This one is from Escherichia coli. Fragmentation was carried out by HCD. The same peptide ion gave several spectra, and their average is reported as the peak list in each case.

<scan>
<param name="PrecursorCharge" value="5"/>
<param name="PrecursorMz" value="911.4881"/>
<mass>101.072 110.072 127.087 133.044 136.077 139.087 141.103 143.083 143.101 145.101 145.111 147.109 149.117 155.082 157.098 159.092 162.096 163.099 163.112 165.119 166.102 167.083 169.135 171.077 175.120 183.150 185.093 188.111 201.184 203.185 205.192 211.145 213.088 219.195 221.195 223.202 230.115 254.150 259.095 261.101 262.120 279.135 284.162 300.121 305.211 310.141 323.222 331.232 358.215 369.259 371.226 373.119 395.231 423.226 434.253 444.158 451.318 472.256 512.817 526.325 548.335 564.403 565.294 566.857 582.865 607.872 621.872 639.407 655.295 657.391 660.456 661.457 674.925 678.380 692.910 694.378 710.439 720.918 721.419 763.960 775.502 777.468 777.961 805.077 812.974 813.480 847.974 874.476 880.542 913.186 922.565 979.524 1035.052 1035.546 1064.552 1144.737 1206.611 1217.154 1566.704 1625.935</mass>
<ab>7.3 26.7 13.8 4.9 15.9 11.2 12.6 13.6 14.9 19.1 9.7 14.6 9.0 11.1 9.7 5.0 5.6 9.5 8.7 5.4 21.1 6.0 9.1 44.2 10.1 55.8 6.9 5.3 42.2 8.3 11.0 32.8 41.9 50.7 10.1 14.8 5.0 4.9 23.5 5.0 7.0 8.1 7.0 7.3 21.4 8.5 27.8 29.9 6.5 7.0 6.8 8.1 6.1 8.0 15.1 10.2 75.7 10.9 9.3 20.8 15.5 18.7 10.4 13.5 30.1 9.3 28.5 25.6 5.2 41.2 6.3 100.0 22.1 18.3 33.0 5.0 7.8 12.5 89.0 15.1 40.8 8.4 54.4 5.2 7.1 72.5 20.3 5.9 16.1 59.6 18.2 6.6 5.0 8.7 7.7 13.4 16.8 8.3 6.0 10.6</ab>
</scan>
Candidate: (+304.21)-K(+304.21)TGEAFAAGLAPDC(+57.02)AITVHTQADTSSPDPLFNPLK(+304.21)
Assignment confidence: 0.90
Modifications: an iTRAQ 8-plex tag on the N-terminus, an iTRAQ 8-plex tag on K1, carbamidomethylation on C14 and an iTRAQ 8-plex tag on K35 | Matched intensity: 42% | Cleavages seen: 16 of 34
Ion assignments: [(451.318, "y(1) +K(+304.21)"), (564.403, "y(2) +L"), (661.457, "y(3) +P"), (331.232, "y(3)++"), (775.502, "y(4) +N"), (922.565, "y(5) +F"), (566.857, "y(7)++ +PL"), (369.259, "b(1)++ +(+304.21)-K(+304.21)"), (512.817, "b(4)++ +TGE"), (548.335, "b(5)++ +A"), (621.872, "b(6)++ +F"), (657.391, "b(7)++ +A"), (692.910, "b(8)++ +A"), (721.419, "b(9)++ +G"), (777.961, "b(10)++ +L"), (813.480, "b(11)++ +A"), (1035.052, "b(15)++"), (300.121, "SPD internal"), (310.141, "PDP internal"), (358.215, "PLF internal"), (373.119, "PDC(+57.02) internal"), (423.226, "PDPL internal"), (444.158, "APDC(+57.02) internal"), (472.256, "PLFN internal"), (101.072, "immonium Q"), (110.072, "immonium H"), (133.044, "immonium C(cam)"), (305.211, "whole tag"), (1035.546, "b(15)++ isotope")]